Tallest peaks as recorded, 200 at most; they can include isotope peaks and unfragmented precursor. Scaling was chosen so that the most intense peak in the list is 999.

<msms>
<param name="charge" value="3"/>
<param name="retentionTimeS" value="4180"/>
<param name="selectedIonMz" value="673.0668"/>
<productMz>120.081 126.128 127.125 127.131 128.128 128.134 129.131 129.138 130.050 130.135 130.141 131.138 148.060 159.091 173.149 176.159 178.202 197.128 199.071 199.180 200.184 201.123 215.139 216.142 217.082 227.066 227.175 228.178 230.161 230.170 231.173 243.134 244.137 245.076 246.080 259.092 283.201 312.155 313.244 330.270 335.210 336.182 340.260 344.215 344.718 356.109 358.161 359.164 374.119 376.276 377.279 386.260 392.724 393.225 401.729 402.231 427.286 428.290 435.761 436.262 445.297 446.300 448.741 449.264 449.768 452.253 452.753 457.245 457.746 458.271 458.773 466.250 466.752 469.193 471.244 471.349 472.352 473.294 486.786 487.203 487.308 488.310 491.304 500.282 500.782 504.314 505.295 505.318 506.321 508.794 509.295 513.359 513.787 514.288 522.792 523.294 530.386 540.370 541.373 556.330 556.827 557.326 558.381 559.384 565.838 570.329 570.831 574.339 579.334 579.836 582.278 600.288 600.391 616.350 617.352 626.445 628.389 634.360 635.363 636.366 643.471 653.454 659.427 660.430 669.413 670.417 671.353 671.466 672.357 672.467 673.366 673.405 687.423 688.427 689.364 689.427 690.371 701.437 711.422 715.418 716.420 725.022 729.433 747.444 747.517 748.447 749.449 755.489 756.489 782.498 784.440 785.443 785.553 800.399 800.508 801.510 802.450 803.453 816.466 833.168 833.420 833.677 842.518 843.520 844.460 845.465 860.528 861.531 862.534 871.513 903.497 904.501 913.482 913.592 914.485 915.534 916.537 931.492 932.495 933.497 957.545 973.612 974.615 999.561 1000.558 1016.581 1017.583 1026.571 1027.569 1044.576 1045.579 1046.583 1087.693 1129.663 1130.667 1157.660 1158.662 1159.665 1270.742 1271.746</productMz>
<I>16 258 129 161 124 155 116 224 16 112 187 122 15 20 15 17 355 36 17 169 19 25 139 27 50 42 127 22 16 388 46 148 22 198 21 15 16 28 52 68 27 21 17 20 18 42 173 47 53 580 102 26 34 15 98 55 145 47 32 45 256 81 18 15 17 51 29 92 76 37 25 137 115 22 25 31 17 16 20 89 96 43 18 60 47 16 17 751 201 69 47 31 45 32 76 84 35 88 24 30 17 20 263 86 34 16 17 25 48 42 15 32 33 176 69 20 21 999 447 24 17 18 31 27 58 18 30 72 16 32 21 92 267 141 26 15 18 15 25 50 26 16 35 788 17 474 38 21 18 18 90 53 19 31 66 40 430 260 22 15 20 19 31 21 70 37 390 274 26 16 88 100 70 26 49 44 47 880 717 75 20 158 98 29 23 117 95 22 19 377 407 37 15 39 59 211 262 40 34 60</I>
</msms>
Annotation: 376.276: y1+, 505.318: y2+, 634.360: y3+, 747.444: y4+, 860.528: y5+, 973.612: y6+, 487.308: y6++, 445.297: b2+, 558.381: b3+, 687.423: b4+, 344.215: b4++, 802.450: b5+, 401.729: b5++, 931.492: b6+, 466.250: b6++, 1044.576: b7+, 522.792: b7++, 1157.660: b8+, 579.334: b8++, 1270.742: b9+, 616.350: y3-H2O+, 729.433: y4-H2O+, 842.518: y5-H2O+, 427.286: b2-H2O+, 540.370: b3-H2O+, 669.413: b4-H2O+, 335.210: b4-H2O++, 784.440: b5-H2O+, 392.724: b5-H2O++, 913.482: b6-H2O+, 457.245: b6-H2O++, 1026.571: b7-H2O+, 513.787: b7-H2O++, 570.329: b8-H2O++, 530.386: a3+, 659.427: a4+, 903.497: a6+, 1016.581: a7+, 1129.663: a8+, 199.180: int(IL-CO), 215.139: int(LE-CO), 217.082: int(ED-CO), 227.066: int(ED-H2O), 227.175: int(IL), 243.134: int(LE), 245.076: int(ED), 259.092: int(EE), 340.260: int(ILL), 356.109: int(EDE-H2O), 358.161: int(LED), 374.119: int(EDE), 471.244: int(DEIL), 471.349: int(K(tmt)L), 487.203: int(LEDE), 600.391: int(K(tmt)LE), 715.418: int(K(tmt)LED), 230.170: whole tag, 126.128: reporter, 127.125: reporter, 127.131: reporter, 128.128: reporter, 128.134: reporter, 129.131: reporter, 129.138: reporter, 130.135: reporter, 130.141: reporter, 131.138: reporter, 200.184: int(IL-CO) isotope, 216.142: int(LE-CO) isotope, 228.178: int(IL) isotope, 231.173: whole tag isotope, 244.137: int(LE) isotope, 246.080: int(ED) isotope, 344.718: b4++ isotope, 359.164: int(LED) isotope, 377.279: y1+ isotope, 393.225: b5-H2O++ isotope, 402.231: b5++ isotope, 428.290: b2-H2O+ isotope, 446.300: b2+ isotope, 457.746: b6-H2O++ isotope, 466.752: b6++ isotope, 472.352: int(K(tmt)L) isotope, 506.321: y2+ isotope, 514.288: b7-H2O++ isotope, 523.294: b7++ isotope, 541.373: b3-H2O+ isotope, 559.384: b3+ isotope, 570.831: b8-H2O++ isotope, 579.836: b8++ isotope, 617.352: y3-H2O+ isotope, 635.363: y3+ isotope, 636.366: y3+ 2nd isotope, 660.430: a4+ isotope, 670.417: b4-H2O+ isotope, 688.427: b4+ isotope, 689.427: b4+ 2nd isotope, 716.420: int(K(tmt)LED) isotope, 748.447: y4+ isotope, 749.449: y4+ 2nd isotope, 785.443: b5-H2O+ isotope, 803.453: b5+ isotope, 843.520: y5-H2O+ isotope, 861.531: y5+ isotope, 862.534: y5+ 2nd isotope, 904.501: a6+ isotope, 914.485: b6-H2O+ isotope, 932.495: b6+ isotope, 933.497: b6+ 2nd isotope, 974.615: y6+ isotope, 1017.583: a7+ isotope, 1027.569: b7-H2O+ isotope, 1045.579: b7+ isotope, 1046.583: b7+ 2nd isotope, 1158.662: b8+ isotope, 1159.665: b8+ 2nd isotope
Peptide matches:
1) SK(tmt)LEDEILLLEEK(tmt)	99%
PTMs: a TMT 6/10/11-plex tag on K2 and a TMT 6/10/11-plex tag on K13
Precursor error: +1.3 ppm
Intensity explained: 86%
Backbone bonds with an ion: 11 of 12
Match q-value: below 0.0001
Organism: Mus musculus

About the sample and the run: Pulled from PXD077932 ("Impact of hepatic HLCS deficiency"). Sample origin: Mus musculus. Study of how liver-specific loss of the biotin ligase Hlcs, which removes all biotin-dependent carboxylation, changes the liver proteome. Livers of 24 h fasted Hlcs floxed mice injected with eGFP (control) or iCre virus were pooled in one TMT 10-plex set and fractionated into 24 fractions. Sample conditions: run type: fraction series; material: liver; genotype: Hlcs floxed; time: 24 h fasted; tmt mix: eGFP-injected control and iCre-injected Hlcs liver knockout; fraction: 17. The protease here was trypsin. The instrument was Orbitrap Fusion Lumos, and the fragmentation method was HCD.